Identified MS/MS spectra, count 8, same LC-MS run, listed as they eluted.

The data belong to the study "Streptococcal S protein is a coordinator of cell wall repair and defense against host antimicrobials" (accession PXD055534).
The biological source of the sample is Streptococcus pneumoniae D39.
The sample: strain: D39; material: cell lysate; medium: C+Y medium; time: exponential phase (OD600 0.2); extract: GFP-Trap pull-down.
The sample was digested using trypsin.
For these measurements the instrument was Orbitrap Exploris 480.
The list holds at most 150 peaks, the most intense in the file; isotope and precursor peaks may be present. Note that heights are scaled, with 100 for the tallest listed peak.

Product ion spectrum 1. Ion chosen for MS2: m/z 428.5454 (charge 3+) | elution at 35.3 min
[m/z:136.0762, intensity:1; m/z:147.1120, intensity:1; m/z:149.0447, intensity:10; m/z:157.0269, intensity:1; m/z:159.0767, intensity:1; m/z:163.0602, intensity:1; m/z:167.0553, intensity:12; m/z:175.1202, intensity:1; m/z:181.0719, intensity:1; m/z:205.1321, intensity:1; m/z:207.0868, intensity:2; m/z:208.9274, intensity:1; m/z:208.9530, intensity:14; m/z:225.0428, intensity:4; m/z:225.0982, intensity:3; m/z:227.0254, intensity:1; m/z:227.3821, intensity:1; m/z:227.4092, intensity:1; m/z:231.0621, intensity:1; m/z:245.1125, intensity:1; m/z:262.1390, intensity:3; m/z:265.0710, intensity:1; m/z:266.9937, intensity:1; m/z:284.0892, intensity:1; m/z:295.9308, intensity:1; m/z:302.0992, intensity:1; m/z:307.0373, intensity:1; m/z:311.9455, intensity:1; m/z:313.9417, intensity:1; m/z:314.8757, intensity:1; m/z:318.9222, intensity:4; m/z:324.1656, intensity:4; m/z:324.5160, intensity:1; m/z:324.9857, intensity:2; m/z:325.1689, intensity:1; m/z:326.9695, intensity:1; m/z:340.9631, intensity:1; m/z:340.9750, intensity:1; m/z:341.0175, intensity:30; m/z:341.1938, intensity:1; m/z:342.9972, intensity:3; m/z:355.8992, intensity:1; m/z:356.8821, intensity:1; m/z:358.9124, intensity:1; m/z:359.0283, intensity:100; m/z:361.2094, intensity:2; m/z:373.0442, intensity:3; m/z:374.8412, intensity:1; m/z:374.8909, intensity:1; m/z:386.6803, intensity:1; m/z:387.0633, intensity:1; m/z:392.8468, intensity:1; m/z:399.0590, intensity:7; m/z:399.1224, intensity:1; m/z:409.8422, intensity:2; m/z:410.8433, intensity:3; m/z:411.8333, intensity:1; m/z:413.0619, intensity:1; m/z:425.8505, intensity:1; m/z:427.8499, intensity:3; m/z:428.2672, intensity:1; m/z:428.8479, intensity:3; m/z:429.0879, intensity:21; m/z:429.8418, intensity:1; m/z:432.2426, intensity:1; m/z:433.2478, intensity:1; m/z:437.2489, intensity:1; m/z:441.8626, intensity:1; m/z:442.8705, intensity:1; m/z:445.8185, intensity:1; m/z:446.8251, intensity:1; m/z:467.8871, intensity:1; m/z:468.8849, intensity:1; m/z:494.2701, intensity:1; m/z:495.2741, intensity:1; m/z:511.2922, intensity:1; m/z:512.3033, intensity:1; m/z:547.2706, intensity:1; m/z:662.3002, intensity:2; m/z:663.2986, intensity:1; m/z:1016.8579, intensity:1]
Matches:
#1 SHVIGQDDAVDK | 90%
Monoisotopic mass: 1282.6153 Da; Precursor error: -0.8 ppm; Share of listed intensity explained: 9%; Source protein: ATP-dependent Clp protease ATP-binding subunit ClpE (clpE, P35594); Position in protein: 450-461; Taxon: Streptococcus pneumoniae; Order not fixed by the main ion series: S1-H2
Peak labels: 147.1120 [y_1], 262.1390 [y_2], 361.2094 [y_3], 432.2426 [y_4], 547.2706 [y_5], 662.3002 [y_6], 225.0982 [b_2], 324.1656 [b_3], 437.2489 [b_4], 494.2701 [b_5], 245.1125 [y_2-17], 386.6803 [y_7-18(2+)], 207.0868 [b_2-18], 325.1689 [b_3 iso1], 433.2478 [y_4 iso1], 495.2741 [b_5 iso1], 663.2986 [y_6 iso1]

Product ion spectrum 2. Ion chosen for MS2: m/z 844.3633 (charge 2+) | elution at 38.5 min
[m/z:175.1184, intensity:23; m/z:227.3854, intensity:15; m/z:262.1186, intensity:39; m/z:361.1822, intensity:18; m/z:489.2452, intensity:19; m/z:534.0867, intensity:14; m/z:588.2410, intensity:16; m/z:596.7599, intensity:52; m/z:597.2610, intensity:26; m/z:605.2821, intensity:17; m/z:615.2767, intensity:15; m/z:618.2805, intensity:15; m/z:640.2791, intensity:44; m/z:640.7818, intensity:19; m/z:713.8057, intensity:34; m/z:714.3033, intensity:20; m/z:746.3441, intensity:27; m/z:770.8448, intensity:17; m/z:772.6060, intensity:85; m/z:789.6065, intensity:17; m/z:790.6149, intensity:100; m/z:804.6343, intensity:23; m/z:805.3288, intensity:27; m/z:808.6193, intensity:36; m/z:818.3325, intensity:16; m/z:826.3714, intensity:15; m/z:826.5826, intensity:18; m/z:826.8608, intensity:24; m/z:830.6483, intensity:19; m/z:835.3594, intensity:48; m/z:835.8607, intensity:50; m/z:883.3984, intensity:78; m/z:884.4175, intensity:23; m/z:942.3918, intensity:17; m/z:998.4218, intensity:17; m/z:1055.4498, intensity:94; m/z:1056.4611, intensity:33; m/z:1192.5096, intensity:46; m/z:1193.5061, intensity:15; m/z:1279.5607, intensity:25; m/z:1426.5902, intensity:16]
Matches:
#1 FNFSHGDHQEQGER | 99%
Monoisotopic mass: 1686.7135 Da; Precursor error: -0.9 ppm; Share of listed intensity explained: 67%; Source protein: Pyruvate kinase (pyk, A0A0H2ZQE0); Position in protein: 55-68; Taxon: Streptococcus pneumoniae; Order not fixed by the main ion series: G12-E13
Peak labels: 175.1184 [y_1], 361.1822 [y_3], 489.2452 [y_4], 618.2805 [y_5], 746.3441 [y_6], 883.3984 [y_7], 998.4218 [y_8], 1055.4498 [y_9], 1192.5096 [y_10], 596.7599 [y_10(2+)], 1279.5607 [y_11], 640.2791 [y_11(2+)], 1426.5902 [y_12], 713.8057 [y_12(2+)], 770.8448 [y_13(2+)], 262.1186 [b_2], 805.3288 [b_7], 942.3918 [b_8], 588.2410 [y_10-17(2+)], 615.2767 [b_5-18], 835.3594 [prec-18(2+)], 597.2610 [y_10(2+) iso1], 640.7818 [y_11(2+) iso1], 714.3033 [y_12(2+) iso1], 835.8607 [prec-18(2+) iso1], 1056.4611 [y_9 iso1], 1193.5061 [y_10 iso1]

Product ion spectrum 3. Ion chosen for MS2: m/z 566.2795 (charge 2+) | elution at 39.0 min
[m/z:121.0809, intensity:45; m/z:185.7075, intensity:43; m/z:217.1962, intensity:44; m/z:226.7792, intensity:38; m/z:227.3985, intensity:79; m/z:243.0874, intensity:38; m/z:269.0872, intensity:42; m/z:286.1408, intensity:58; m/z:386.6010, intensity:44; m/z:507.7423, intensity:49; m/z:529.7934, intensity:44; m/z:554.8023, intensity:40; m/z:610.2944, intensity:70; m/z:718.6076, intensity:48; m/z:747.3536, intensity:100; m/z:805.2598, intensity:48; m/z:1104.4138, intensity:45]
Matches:
#1 VEGVHSFSNR | 90%
Monoisotopic mass: 1130.5469 Da; Precursor error: -2.1 ppm; Share of listed intensity explained: 32%; Source protein: General stress protein, Gls24 family protein (SPD_0394, A0A0H2ZNA2); Position in protein: 28-37; Taxon: Streptococcus pneumoniae; Order not fixed by the main ion series: V1-G3, S6-R10
Peak labels: 610.2944 [y_5], 747.3536 [y_6], 286.1408 [b_3], 507.7423 [y_9-18(2+)]

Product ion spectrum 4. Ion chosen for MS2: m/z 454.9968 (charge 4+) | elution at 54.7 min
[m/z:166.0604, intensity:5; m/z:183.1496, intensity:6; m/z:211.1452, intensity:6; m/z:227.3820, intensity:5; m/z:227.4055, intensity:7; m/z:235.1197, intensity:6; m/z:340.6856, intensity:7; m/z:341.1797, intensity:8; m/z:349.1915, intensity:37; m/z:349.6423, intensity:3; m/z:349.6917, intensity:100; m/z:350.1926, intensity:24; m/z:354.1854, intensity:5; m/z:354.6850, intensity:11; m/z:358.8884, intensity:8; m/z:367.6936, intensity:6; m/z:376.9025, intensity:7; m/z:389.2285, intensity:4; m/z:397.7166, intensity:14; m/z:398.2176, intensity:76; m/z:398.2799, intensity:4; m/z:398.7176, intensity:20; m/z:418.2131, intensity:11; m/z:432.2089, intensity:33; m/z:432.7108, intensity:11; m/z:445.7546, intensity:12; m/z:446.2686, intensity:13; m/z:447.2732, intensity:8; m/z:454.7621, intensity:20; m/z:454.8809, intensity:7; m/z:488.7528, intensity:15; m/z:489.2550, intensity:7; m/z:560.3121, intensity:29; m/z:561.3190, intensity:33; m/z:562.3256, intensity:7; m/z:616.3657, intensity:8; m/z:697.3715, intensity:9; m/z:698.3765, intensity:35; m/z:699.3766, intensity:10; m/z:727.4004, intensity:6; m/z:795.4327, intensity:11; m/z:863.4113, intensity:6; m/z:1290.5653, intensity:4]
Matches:
#1 HQRPTNELPQGGIIEK | 90%
Monoisotopic mass: 1815.9591 Da; Precursor error: -0.6 ppm; Share of listed intensity explained: 33%; Source protein: Large ribosomal subunit protein uL24 (rplX, Q04MM5); Position in protein: 44-59; Taxon: Streptococcus pneumoniae; Order not fixed by the main ion series: H1-R3, P4-E7, P9-Q10, G11-K16
Peak labels: 616.3657 [y_6], 698.3765 [y_13(2+)], 349.6917 [y_13(4+)], 863.4113 [b_7], 432.2089 [b_7(2+)], 488.7528 [b_8(2+)], 727.4004 [y_7-17], 432.7108 [b_7(2+) iso1], 489.2550 [b_8(2+) iso1]

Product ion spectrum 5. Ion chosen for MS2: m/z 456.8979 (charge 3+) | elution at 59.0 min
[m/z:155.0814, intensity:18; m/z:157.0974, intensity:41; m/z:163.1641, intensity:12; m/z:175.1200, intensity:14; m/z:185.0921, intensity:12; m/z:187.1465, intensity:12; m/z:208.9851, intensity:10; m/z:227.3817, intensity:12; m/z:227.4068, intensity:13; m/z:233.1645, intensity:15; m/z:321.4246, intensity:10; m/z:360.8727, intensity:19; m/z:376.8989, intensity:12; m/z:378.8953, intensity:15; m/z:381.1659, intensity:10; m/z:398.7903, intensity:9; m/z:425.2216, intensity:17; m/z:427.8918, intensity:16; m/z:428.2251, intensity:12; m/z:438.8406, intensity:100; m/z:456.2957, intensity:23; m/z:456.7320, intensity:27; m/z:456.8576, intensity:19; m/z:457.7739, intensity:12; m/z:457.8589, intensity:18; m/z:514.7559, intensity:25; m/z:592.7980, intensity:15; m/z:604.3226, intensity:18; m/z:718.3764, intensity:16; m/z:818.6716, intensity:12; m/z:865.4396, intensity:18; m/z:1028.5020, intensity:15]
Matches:
#1 SPGVYFNDKVDK | 90%
Monoisotopic mass: 1367.6721 Da; Precursor error: -0.2 ppm; Share of listed intensity explained: 27%; Source protein: DNA-directed RNA polymerase subunit beta (rpoB, Q04IK6); Position in protein: 141-152; Taxon: Streptococcus pneumoniae; Order not fixed by the main ion series: S1-P2, G3-V4, D8-K12
Peak labels: 604.3226 [y_5], 718.3764 [y_6], 865.4396 [y_7], 1028.5020 [y_8], 514.7559 [y_8(2+)], 592.7980 [y_10(2+)], 185.0921 [b_2], 157.0974 [a_2]

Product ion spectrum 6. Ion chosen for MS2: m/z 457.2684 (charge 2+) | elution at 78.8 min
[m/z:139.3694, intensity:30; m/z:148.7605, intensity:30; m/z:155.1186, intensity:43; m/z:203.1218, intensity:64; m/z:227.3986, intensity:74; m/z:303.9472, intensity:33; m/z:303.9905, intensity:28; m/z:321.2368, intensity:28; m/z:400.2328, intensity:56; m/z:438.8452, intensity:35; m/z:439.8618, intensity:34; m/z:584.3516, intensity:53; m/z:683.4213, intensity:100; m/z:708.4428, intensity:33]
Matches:
#1 VMVALPGAR | 90%
Monoisotopic mass: 912.5215 Da; Precursor error: +0.8 ppm; Share of listed intensity explained: 43%; Source protein: Phenylalanine--tRNA ligase beta subunit (pheT, Q97S34); Position in protein: 89-97; Taxon: Streptococcus pneumoniae; Order not fixed by the main ion series: V1-M2, A4-L5, P6-R9
Peak labels: 400.2328 [y_4], 584.3516 [y_6], 683.4213 [y_7], 203.1218 [a_2]

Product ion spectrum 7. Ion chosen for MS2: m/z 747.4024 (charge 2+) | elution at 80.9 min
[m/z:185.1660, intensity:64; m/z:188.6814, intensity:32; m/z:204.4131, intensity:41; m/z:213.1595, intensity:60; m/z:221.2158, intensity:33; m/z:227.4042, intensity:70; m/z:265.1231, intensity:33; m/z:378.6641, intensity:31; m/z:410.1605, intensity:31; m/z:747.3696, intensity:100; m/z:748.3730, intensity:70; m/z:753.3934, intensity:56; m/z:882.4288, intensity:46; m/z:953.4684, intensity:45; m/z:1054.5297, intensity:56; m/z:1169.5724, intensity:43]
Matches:
#1 LVINTAEGTYVSRA | 90%
Monoisotopic mass: 1492.7886 Da; Precursor error: +1.1 ppm; Share of listed intensity explained: 40%; Source protein: Elongation factor P (efp, Q04M43); Position in protein: 173-186; Taxon: Streptococcus pneumoniae; Order not fixed by the main ion series: L1-V2, I3-N4, G8-A14
Peak labels: 753.3934 [y_7], 882.4288 [y_8], 953.4684 [y_9], 1054.5297 [y_10], 213.1595 [b_2], 185.1660 [a_2]

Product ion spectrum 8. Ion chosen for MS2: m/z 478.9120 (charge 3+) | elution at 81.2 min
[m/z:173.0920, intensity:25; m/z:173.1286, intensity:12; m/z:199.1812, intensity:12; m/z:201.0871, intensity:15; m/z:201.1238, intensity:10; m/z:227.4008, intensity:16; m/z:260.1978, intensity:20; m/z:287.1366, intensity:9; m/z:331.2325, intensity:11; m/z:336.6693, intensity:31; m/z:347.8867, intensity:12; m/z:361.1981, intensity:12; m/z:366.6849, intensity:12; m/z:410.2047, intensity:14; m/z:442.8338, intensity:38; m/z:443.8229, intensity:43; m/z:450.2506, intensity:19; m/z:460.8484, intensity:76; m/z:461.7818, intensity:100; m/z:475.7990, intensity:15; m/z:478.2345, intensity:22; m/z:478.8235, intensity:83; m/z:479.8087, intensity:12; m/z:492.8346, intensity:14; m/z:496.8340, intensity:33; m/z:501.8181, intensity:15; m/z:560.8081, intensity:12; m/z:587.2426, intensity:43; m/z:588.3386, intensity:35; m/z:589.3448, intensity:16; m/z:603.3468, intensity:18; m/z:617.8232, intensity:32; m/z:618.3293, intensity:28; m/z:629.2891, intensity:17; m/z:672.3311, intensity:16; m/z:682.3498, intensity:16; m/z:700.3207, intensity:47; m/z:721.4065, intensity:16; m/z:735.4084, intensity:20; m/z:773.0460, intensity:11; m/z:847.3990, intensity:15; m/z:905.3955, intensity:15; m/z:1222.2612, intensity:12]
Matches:
#1 AEDRDLFEQALK | 99%
Monoisotopic mass: 1433.7151 Da; Precursor error: -0.6 ppm; Share of listed intensity explained: 32%; Source protein: Carbamoyl phosphate synthase large chain (carB, Q04K48); Position in protein: 664-675; Taxon: Streptococcus pneumoniae; Order not fixed by the main ion series: D3-D5, E8-Q9, L11-K12
Peak labels: 260.1978 [y_2], 331.2325 [y_3], 588.3386 [y_5], 735.4084 [y_6], 617.8232 [y_10(2+)], 682.3498 [y_11(2+)], 201.0871 [b_2], 587.2426 [b_5], 700.3207 [b_6], 847.3990 [b_7], 173.0920 [a_2], 672.3311 [a_6], 589.3448 [y_5 iso1], 618.3293 [y_10(2+) iso1]